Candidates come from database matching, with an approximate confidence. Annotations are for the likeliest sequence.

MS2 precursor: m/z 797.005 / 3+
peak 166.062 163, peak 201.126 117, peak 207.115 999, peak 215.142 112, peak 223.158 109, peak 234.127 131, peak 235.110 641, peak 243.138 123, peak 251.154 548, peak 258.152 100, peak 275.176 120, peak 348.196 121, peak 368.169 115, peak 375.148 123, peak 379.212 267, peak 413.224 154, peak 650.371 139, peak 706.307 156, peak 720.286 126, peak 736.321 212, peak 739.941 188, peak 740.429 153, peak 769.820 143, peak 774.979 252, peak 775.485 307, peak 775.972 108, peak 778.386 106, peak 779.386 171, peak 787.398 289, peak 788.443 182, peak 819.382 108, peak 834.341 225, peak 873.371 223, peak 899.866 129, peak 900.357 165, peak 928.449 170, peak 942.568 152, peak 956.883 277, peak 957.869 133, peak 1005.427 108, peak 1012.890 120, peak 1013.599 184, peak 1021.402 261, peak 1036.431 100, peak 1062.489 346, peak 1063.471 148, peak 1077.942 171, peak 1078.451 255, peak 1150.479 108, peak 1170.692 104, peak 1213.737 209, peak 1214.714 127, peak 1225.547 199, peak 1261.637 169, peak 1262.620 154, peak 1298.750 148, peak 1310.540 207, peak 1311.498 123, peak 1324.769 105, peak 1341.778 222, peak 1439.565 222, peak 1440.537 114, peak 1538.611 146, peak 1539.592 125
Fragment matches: [(413.224, "y3"), (736.321, "y5"), (873.371, "y6"), (1036.431, "y7"), (1150.479, "y8"), (1310.540, "y9"), (1439.565, "y10"), (720.286, "y10²⁺"), (1538.611, "y11"), (769.820, "y11²⁺"), (834.341, "y12²⁺"), (899.866, "y13²⁺"), (956.883, "y14²⁺"), (1021.402, "y15²⁺"), (1077.942, "y16²⁺"), (235.110, "b2"), (348.196, "b3"), (258.152, "y2-H2O"), (1012.890, "y15-NH3²⁺"), (207.115, "a2"), (1078.451, "y16²⁺ 13C")]
Possible identities: {"SFLENMEVEC(+57.02)NYHC(+57.02)YHEK": "confident"}
Mods: carbamidomethylation on C10 and carbamidomethylation on C14; Formula: C102H145N27O34S3; Theoretical neutral mass: 2387.9609 Da; Explained intensity: 40%; Source protein: Cytochrome c oxidase assembly factor 7 (COA7, Q96BR5); Residues: 15-32; Species: Homo sapiens; Residues whose order the peaks leave open: S1-F2, C14-Y15, H16-K18

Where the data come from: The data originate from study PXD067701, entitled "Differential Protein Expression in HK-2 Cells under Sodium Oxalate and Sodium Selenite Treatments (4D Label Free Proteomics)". Source species: Homo sapiens. Conditions of this sample: strain: HK-2; material: cells; treatment: sodium oxalate. The digesting enzyme was trypsin. Peptides were fragmented with HCD and the spectra were recorded on Q Exactive.